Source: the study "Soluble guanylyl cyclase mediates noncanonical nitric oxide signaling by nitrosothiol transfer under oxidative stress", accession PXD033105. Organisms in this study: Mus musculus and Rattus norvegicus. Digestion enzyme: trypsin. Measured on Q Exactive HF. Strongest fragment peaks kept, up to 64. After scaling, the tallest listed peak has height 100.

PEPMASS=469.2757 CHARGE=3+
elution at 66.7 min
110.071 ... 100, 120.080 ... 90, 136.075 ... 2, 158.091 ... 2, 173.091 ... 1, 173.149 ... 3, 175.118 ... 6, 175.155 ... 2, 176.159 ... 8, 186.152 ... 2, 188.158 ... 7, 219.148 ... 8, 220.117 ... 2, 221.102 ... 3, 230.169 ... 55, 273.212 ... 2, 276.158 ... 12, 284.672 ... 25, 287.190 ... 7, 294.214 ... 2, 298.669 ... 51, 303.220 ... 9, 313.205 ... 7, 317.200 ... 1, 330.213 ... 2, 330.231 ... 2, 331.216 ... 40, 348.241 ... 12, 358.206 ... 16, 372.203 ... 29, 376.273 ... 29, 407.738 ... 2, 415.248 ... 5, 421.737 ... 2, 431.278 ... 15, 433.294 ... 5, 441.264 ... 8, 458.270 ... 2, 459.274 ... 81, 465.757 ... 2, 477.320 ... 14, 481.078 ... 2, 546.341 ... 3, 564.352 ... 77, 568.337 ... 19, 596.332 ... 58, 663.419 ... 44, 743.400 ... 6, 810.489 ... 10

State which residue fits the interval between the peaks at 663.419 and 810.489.
The observed gap, 147.070, agrees with the residue mass of phenylalanine (F), 147.068.

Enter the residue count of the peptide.
8 residues long.

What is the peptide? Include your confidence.
1. [TMT6plex]-TQHFVSTK[TMT6plex], probability 99%

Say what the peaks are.
110.071	immonium H
120.080	immonium F
230.169	intact tag
298.669	b3++
303.220	a1
331.216	b1
372.203	b4++
376.273	y1
421.737	b5++
431.278	a2
441.264	b2-H2O
459.274	b2
477.320	y2
546.341	y3-H2O
564.352	y3
568.337	a3
596.332	b3
663.419	y4
743.400	b4
810.489	y5

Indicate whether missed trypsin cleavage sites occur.
None were missed.

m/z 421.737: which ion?
Assignment for m/z 421.737: b5++, i.e. the first 5 residues (TQHFV), charge 2+.

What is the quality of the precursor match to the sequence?
With a calculated m/z of 469.2783, the error comes to -5.6 ppm.

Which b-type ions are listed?
b1, b2, b3, b4 and b5.